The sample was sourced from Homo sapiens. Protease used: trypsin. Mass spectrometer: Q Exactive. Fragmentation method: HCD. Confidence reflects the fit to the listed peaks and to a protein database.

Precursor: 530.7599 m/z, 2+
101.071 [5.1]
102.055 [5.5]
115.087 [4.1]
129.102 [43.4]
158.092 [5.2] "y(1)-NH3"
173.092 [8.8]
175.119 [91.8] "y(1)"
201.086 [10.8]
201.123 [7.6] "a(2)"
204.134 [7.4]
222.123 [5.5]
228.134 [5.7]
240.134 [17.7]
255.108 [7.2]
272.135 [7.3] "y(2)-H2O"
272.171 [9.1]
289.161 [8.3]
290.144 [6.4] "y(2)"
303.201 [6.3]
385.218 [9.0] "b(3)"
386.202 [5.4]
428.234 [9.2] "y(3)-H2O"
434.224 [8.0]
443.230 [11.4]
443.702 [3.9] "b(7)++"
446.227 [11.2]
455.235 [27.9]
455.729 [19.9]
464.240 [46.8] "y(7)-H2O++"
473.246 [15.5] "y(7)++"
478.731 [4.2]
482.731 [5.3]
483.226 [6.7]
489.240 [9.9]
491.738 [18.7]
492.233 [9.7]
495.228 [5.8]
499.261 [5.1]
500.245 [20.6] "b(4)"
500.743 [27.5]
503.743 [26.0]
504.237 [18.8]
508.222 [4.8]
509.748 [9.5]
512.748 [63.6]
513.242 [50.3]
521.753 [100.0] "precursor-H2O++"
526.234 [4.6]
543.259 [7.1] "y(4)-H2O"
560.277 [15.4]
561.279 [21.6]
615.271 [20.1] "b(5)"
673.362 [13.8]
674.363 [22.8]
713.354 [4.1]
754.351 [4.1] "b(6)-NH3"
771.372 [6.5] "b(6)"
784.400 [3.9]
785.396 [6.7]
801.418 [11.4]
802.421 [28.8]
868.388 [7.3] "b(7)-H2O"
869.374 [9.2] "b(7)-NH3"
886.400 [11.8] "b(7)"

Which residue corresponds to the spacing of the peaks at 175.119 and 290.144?
The interval measures 115.025 and matches aspartate (D), residue mass 115.027.

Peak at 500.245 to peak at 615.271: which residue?
The gap is 115.026, which matches aspartate (D), residue mass 115.027.

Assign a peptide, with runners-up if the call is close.
- DLRDDRDR - strong
Probably co-isolated: EKQLAAENR (2+, m/z 529.78): y(2) 289.161, b(3) 386.202, y(4) 489.240, y(5) 560.277, y(6) 673.362, y(7) 801.418